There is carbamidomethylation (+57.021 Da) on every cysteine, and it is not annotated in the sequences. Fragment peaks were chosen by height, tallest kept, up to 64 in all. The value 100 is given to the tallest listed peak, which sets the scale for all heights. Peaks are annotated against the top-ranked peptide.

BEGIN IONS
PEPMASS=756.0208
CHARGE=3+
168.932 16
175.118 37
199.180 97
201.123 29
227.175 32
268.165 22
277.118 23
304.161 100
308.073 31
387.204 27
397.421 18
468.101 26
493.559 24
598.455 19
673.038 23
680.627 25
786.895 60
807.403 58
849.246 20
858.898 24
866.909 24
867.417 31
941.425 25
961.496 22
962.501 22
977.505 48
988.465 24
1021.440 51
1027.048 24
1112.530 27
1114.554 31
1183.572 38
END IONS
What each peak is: {"y1+ +R": 175.118, "y2+ +E": 304.161, "y6+": 807.403, "y8+ +GI": 977.505, "y9+ +H": 1114.554, "y13++": 786.895, "y14++ +C": 866.909, "y16+++ +CM(+15.99)": 680.627, "b2+ +LL": 227.175, "b3+ +C": 387.204, "b8-CH4SO+": 941.425, "b14-H2O++": 858.898, "a2+": 199.180, "int CM(+15.99)": 308.073, "int CM(+15.99)C": 468.101, "y14++ M+1": 867.417}
Suggested sequence: LLCM(+15.99)CPVDFHGIFQLDER
Conf.: very strong, 99%
PTMs: oxidation on M4; Molecular formula: C99H152N26O29S3; Calculated mass: 2265.0381 Da; Error: +1.1 ppm; Protein: Phosphatidylinositol 4-kinase alpha (PI4KA, P42356); Position in protein: 56-73; Observed mass: 2265.041 Da

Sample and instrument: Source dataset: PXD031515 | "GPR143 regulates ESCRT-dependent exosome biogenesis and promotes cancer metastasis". Taxonomy: Homo sapiens. Which instrument? Q Exactive.